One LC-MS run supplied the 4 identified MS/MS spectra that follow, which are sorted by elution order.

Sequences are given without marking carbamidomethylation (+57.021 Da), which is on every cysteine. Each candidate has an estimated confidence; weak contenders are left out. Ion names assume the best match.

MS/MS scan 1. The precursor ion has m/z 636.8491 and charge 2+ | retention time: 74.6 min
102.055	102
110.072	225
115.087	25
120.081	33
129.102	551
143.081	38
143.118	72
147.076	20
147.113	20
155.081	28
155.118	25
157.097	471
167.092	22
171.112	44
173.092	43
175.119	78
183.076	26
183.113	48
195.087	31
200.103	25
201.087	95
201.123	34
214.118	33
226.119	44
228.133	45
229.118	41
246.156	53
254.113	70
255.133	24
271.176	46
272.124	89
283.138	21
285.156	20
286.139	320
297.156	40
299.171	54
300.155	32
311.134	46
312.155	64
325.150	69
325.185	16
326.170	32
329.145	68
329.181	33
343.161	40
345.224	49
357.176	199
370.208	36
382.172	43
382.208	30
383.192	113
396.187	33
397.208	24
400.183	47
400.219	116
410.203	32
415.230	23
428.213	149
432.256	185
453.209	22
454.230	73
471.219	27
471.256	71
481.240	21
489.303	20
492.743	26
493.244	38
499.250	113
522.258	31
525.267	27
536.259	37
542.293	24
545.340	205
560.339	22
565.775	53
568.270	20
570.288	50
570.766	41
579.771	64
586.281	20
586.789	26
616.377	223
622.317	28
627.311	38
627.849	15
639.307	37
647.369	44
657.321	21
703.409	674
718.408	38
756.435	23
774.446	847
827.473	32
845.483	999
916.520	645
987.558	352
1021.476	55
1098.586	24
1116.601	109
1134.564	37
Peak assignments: 102.055 = Imm-E, 115.087 = int. AA-CO, 129.102 = a2, 143.081 = int. AA, 143.118 = int. VA-CO, 157.097 = b2, 171.112 = int. VA, 173.092 = int. EA-CO, 175.119 = y1, 183.076 = int. EA-H2O, 183.113 = int. IS-H2O, 201.087 = int. EA, 201.123 = int. IS, 214.118 = int. AAA, 229.118 = int. VE, 246.156 = y2, 254.113 = int. EAA-H2O, 272.124 = int. EAA, 285.156 = int. AAAA, 286.139 = b3, 300.155 = int. VEA, 329.181 = a4, 343.161 = int. EAAA, 345.224 = y3, 357.176 = b4, 400.219 = a5, 410.203 = b5-H2O, 415.230 = y4-NH3, 428.213 = b5, 432.256 = y4, 471.256 = a6, 481.240 = b6-H2O, 499.250 = b6, 542.293 = a7, 545.340 = y5, 570.288 = b7, 616.377 = y6, 627.849 = prec-H2O(2+), 639.307 = b8-H2O, 657.321 = b8, 703.409 = y7, 756.435 = y8-H2O, 774.446 = y8, 827.473 = y9-H2O, 845.483 = y9, 916.520 = y10, 987.558 = y11, 1098.586 = b13, 1116.601 = y12
Proposed sequence: GVEAAAASAISVAR
Confidence: 0.99
Matched intensity: 78%
Cleavages seen: 12 of 13

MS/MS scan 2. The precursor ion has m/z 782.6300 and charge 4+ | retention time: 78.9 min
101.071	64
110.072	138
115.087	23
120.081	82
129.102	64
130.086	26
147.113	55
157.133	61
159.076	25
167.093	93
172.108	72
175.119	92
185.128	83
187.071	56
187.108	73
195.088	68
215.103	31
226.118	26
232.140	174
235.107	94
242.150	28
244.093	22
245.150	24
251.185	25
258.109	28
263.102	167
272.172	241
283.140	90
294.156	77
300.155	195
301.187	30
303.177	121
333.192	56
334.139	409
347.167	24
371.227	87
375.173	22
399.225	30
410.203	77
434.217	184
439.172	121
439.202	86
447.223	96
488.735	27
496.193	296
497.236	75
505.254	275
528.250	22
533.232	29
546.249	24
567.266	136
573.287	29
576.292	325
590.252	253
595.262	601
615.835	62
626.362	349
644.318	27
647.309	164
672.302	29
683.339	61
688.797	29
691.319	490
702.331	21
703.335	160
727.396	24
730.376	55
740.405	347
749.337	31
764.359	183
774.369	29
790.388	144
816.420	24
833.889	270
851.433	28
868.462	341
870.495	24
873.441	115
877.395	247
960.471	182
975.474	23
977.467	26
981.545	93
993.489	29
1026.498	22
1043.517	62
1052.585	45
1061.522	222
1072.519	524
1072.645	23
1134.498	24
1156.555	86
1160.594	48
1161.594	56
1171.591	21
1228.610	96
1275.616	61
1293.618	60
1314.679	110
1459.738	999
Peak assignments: 175.119 = y1, 232.140 = y2, 244.093 = int. GGE, 300.155 = int. IAD, 347.167 = y3, 371.227 = int. SGLI, 399.225 = int. IADV, 533.232 = y5, 590.252 = y6, 703.335 = y7, 730.376 = y15(2+), 816.420 = y8, 873.441 = y9, 960.471 = y10, 975.474 = b18-H2O(2+), 1043.517 = y11-H2O, 1061.522 = y11, 1156.555 = b22(2+), 1160.594 = y12, 1161.594 = y12+i, 1275.616 = y13, 1459.738 = y15
Proposed sequence: (carb)-DDDGLDEIIMAAPLRIADVTSGLIGGEDGR
Confidence: 0.90
Matched intensity: 25%
Cleavages seen: 13 of 29

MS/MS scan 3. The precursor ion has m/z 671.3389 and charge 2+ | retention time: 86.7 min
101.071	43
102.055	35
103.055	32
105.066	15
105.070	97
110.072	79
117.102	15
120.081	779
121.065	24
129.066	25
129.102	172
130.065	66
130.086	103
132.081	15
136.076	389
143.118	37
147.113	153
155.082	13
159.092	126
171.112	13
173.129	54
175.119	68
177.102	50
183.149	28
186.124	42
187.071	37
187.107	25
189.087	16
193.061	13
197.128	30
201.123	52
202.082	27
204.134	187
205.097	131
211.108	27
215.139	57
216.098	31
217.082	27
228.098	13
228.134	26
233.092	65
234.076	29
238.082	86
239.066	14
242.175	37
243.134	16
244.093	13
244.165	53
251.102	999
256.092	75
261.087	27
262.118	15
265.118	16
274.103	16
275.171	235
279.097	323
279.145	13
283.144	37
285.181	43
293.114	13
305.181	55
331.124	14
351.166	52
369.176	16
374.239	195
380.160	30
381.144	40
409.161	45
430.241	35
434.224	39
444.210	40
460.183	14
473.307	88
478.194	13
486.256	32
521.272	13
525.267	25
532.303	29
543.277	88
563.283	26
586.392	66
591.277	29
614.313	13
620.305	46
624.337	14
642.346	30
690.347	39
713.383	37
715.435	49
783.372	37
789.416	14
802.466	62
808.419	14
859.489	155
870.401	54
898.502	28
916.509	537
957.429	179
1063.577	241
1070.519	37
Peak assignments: 101.071 = int. AG-CO, 102.055 = Imm-E, 120.081 = Imm-F, 129.066 = int. AG, 129.102 = y1-H2O, 130.086 = y1-NH3, 136.076 = Imm-Y, 143.118 = int. VA-CO, 147.113 = y1, 171.112 = int. VA, 177.102 = int. FG-CO, 186.124 = y2-H2O, 187.107 = y2-NH3, 189.087 = int. SE-CO, 202.082 = int. GGS, 204.134 = y2, 205.097 = int. FG, 215.139 = int. EI-CO, 217.082 = int. SE, 228.134 = int. VAG, 243.134 = int. EI, 251.102 = a2, 256.092 = int. GSE-H2O, 261.087 = b2-H2O, 262.118 = int. FGG, 274.103 = int. GSE, 275.171 = y3, 279.097 = b2, 331.124 = int. GGSE, 374.239 = y4, 473.307 = y5, 586.392 = y6, 715.435 = y7, 802.466 = y8, 859.489 = y9, 898.502 = y10-H2O, 916.509 = y10, 1063.577 = y11
Proposed sequence: N(deam)YFGGSEIVVAGK
Confidence: 0.99
Matched intensity: 70%
Cleavages seen: 11 of 12

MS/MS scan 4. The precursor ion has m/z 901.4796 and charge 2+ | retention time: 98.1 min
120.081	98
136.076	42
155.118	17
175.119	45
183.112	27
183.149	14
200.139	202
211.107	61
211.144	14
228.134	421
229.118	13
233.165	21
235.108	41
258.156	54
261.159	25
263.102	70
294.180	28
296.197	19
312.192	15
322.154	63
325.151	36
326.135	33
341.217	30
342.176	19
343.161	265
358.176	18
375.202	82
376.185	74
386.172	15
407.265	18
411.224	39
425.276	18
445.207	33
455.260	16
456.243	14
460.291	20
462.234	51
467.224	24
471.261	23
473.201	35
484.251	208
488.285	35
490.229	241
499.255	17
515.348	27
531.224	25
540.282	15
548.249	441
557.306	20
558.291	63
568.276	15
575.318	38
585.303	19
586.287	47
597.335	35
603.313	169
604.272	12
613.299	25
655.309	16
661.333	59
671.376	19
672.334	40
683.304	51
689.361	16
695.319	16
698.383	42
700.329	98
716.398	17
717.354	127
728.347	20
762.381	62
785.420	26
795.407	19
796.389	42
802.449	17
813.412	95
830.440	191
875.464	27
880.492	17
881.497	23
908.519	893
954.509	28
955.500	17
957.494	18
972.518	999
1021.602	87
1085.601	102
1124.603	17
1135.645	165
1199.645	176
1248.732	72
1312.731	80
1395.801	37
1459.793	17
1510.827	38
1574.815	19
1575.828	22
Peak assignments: 120.081 = Imm-F, 175.119 = y1, 183.149 = int. IP-CO, 200.139 = a2, 211.107 = b2-NH3, 211.144 = int. IP, 228.134 = b2, 229.118 = int. LD, 233.165 = int. FL-CO, 235.108 = int. DF-CO, 258.156 = y2-CH4SO, 261.159 = int. FL, 263.102 = int. DF, 294.180 = int. PLT-H2O, 312.192 = int. PLT, 322.154 = y2, 325.151 = b3-H2O, 326.135 = b3-NH3, 341.217 = int. LNI, 343.161 = b3, 375.202 = int. FLN, 376.185 = int. LDF, 425.276 = int. IPLT, 462.234 = a4, 473.201 = b4-NH3, 484.251 = y4-CH4SO, 488.285 = int. FLNI, 490.229 = b4, 531.224 = y4-NH3, 548.249 = y4, 575.318 = a5, 585.303 = b5-H2O, 586.287 = b5-NH3, 597.335 = y5-CH4SO, 603.313 = b5, 661.333 = y5, 689.361 = a6, 698.383 = y6-CH4SO, 700.329 = b6-NH3, 717.354 = b6, 762.381 = y6, 802.449 = a7, 813.412 = b7-NH3, 830.440 = b7, 875.464 = y7, 908.519 = y8-CH4SO, 954.509 = y8-H2O, 955.500 = y8-NH3, 972.518 = y8, 1021.602 = y9-CH4SO, 1085.601 = y9, 1124.603 = b10-NH3, 1135.645 = y10-CH4SO, 1199.645 = y10, 1248.732 = y11-CH4SO, 1312.731 = y11, 1395.801 = y12-CH4SO, 1459.793 = y12, 1510.827 = y13-CH4SO, 1574.815 = y13, 1575.828 = y13+i
Proposed sequence: NLDFLNIPLTIPEM(ox)R
Confidence: 0.99
Matched intensity: 88%
Cleavages seen: 12 of 14

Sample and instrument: The sample originates from Homo sapiens. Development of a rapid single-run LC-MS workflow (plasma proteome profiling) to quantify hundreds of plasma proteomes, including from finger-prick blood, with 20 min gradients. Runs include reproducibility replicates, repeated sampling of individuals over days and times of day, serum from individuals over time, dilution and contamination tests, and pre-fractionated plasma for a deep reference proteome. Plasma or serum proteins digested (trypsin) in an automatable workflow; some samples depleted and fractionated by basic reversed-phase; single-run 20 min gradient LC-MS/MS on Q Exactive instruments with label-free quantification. Experimental condition: extract: depleted plasma, basic reversed-phase peptide fraction; fraction: 7. Fragmentation was carried out by HCD.